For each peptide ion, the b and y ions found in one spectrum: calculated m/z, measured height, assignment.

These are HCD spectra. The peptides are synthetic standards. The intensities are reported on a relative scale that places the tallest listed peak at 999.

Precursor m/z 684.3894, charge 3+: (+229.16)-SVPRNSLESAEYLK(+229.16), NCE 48
m/z=317.202, y=809, ion=b1
m/z=335.216, y=110, ion=b4^2+
m/z=376.276, y=639, ion=y1
m/z=392.237, y=40, ion=b5^2+
m/z=416.271, y=999, ion=b2
m/z=435.753, y=50, ion=b6^2+
m/z=489.360, y=240, ion=y2
m/z=492.295, y=30, ion=b7^2+
m/z=513.323, y=20, ion=b3
m/z=556.817, y=110, ion=b8^2+
m/z=591.334, y=40, ion=y8^2+
m/z=600.333, y=110, ion=b9^2+
m/z=635.851, y=60, ion=b10^2+
m/z=652.423, y=220, ion=y3
m/z=669.424, y=20, ion=b4
m/z=700.373, y=70, ion=b11^2+
m/z=781.466, y=40, ion=y4
m/z=852.503, y=20, ion=y5
m/z=939.535, y=40, ion=y6
m/z=1068.578, y=10, ion=y7
m/z=1112.626, y=20, ion=b8
m/z=1199.658, y=10, ion=b9
m/z=1399.738, y=10, ion=b11

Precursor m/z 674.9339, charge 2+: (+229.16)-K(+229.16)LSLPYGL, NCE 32
m/z=189.123, y=20, ion=y2
m/z=352.187, y=90, ion=y3
m/z=449.239, y=539, ion=y4
m/z=450.818, y=999, ion=b4^2+
m/z=499.344, y=260, ion=b5^2+
m/z=562.324, y=40, ion=y5
m/z=580.876, y=589, ion=b6^2+
m/z=587.428, y=90, ion=b1
m/z=609.387, y=440, ion=b7^2+
m/z=700.512, y=60, ion=b2
m/z=787.544, y=220, ion=b3
m/z=900.628, y=450, ion=b4

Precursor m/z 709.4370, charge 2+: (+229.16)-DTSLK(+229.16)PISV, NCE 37
m/z=205.118, y=30, ion=y2
m/z=345.197, y=260, ion=b1
m/z=415.255, y=90, ion=y4
m/z=446.245, y=110, ion=b2
m/z=502.313, y=999, ion=b5^2+
m/z=533.277, y=160, ion=b3
m/z=550.839, y=150, ion=b6^2+
m/z=607.381, y=490, ion=b7^2+
m/z=646.361, y=220, ion=b4
m/z=650.897, y=280, ion=b8^2+
m/z=772.513, y=140, ion=y5
m/z=885.597, y=30, ion=y6
m/z=972.629, y=50, ion=y7
m/z=1003.619, y=90, ion=b5
m/z=1073.677, y=80, ion=y8

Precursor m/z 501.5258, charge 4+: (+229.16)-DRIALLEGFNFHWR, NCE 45
m/z=175.119, y=659, ion=y1
m/z=249.632, y=370, ion=y3^2+
m/z=251.153, y=200, ion=b2^2+
m/z=343.213, y=290, ion=b4^2+
m/z=345.197, y=420, ion=b1
m/z=361.198, y=969, ion=y2
m/z=399.755, y=579, ion=b5^2+
m/z=456.297, y=709, ion=b6^2+
m/z=498.257, y=659, ion=y3
m/z=520.819, y=769, ion=b7^2+
m/z=549.329, y=999, ion=b8^2+
m/z=622.864, y=160, ion=b9^2+
m/z=645.326, y=230, ion=y4
m/z=679.885, y=80, ion=b10^2+
m/z=759.369, y=140, ion=y5
m/z=798.503, y=160, ion=b5
m/z=1097.652, y=160, ion=b8

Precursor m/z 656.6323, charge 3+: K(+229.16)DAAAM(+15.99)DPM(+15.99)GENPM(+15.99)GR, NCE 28
m/z=175.119, y=20, ion=y1
m/z=232.140, y=70, ion=y2
m/z=272.668, y=10, ion=b3^2+
m/z=308.187, y=50, ion=b4^2+
m/z=343.705, y=120, ion=b5^2+
m/z=379.176, y=10, ion=y3
m/z=417.223, y=120, ion=b6^2+
m/z=462.189, y=20, ion=y8^2+
m/z=473.292, y=50, ion=b2
m/z=474.737, y=160, ion=b7^2+
m/z=476.229, y=250, ion=y4
m/z=510.716, y=999, ion=y9^2+
m/z=523.263, y=50, ion=b8^2+
m/z=544.329, y=100, ion=b3
m/z=568.229, y=140, ion=y10^2+
m/z=590.271, y=150, ion=y5
m/z=596.781, y=50, ion=b9^2+
m/z=615.366, y=270, ion=b4
m/z=625.291, y=40, ion=b10^2+
m/z=641.747, y=80, ion=y11^2+
m/z=677.265, y=50, ion=y12^2+
m/z=686.403, y=280, ion=b5
m/z=689.813, y=50, ion=b11^2+
m/z=712.784, y=10, ion=y13^2+
m/z=719.314, y=30, ion=y6
m/z=746.834, y=60, ion=b12^2+
m/z=776.336, y=160, ion=y7
m/z=833.439, y=120, ion=b6
m/z=923.371, y=50, ion=y8
m/z=948.466, y=360, ion=b7
m/z=1020.424, y=240, ion=y9
m/z=1135.451, y=80, ion=y10
m/z=1282.486, y=20, ion=y11

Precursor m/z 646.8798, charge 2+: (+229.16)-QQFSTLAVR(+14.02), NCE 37
m/z=189.135, y=999, ion=y1
m/z=288.203, y=50, ion=y2
m/z=358.229, y=490, ion=b1
m/z=359.240, y=100, ion=y3
m/z=468.269, y=20, ion=y8^2+
m/z=472.324, y=50, ion=y4
m/z=486.287, y=320, ion=b2
m/z=573.372, y=50, ion=y5
m/z=633.356, y=170, ion=b3
m/z=660.404, y=130, ion=y6
m/z=720.388, y=140, ion=b4
m/z=807.472, y=150, ion=y7
m/z=821.435, y=370, ion=b5
m/z=934.520, y=240, ion=b6
m/z=935.531, y=360, ion=y8
m/z=1005.557, y=340, ion=b7
m/z=1104.625, y=90, ion=b8

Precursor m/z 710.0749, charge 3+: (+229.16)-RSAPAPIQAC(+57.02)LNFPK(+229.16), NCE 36
m/z=237.168, y=60, ion=y2^2+
m/z=272.674, y=20, ion=b3^2+
m/z=310.702, y=20, ion=y3^2+
m/z=321.200, y=20, ion=b4^2+
m/z=356.719, y=80, ion=b5^2+
m/z=376.276, y=200, ion=y1
m/z=386.271, y=20, ion=b1
m/z=405.245, y=260, ion=b6^2+
m/z=461.787, y=150, ion=b7^2+
m/z=473.328, y=999, ion=y2
m/z=525.817, y=539, ion=b8^2+
m/z=544.340, y=40, ion=b3
m/z=561.335, y=260, ion=b9^2+
m/z=620.397, y=200, ion=y3
m/z=641.350, y=320, ion=b10^2+
m/z=697.892, y=100, ion=b11^2+
m/z=712.430, y=170, ion=b5
m/z=734.440, y=250, ion=y4
m/z=754.914, y=300, ion=b12^2+
m/z=809.483, y=10, ion=b6
m/z=828.448, y=50, ion=b13^2+
m/z=847.524, y=120, ion=y5
m/z=922.567, y=140, ion=b7
m/z=1007.555, y=100, ion=y6
m/z=1050.626, y=70, ion=b8
m/z=1078.592, y=90, ion=y7
m/z=1121.663, y=60, ion=b9
m/z=1206.650, y=30, ion=y8
m/z=1281.693, y=30, ion=b10
m/z=1394.778, y=10, ion=b11
m/z=1508.821, y=20, ion=b12

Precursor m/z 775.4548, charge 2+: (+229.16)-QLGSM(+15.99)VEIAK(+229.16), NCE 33
m/z=358.229, y=999, ion=b1
m/z=376.276, y=500, ion=y1
m/z=447.313, y=500, ion=y2
m/z=471.313, y=509, ion=b2
m/z=528.334, y=190, ion=b3
m/z=560.397, y=340, ion=y3
m/z=596.844, y=20, ion=y9^2+
m/z=615.366, y=170, ion=b4
m/z=689.440, y=250, ion=y4
m/z=762.402, y=90, ion=b5
m/z=788.508, y=190, ion=y5
m/z=861.470, y=70, ion=b6
m/z=935.543, y=30, ion=y6
m/z=990.513, y=110, ion=b7
m/z=1022.575, y=30, ion=y7
m/z=1079.597, y=120, ion=y8
m/z=1103.597, y=70, ion=b8
m/z=1174.634, y=60, ion=b9
m/z=1192.681, y=110, ion=y9

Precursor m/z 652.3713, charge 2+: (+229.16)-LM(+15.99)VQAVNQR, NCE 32
m/z=175.119, y=999, ion=y1
m/z=303.178, y=120, ion=y2
m/z=343.254, y=789, ion=b1
m/z=417.220, y=130, ion=y3
m/z=490.290, y=260, ion=b2
m/z=516.289, y=160, ion=y4
m/z=587.326, y=230, ion=y5
m/z=589.358, y=140, ion=b3
m/z=715.385, y=290, ion=y6
m/z=717.417, y=230, ion=b4
m/z=788.454, y=390, ion=b5
m/z=814.453, y=380, ion=y7
m/z=887.522, y=340, ion=b6
m/z=961.488, y=280, ion=y8
m/z=1001.565, y=170, ion=b7
m/z=1129.624, y=160, ion=b8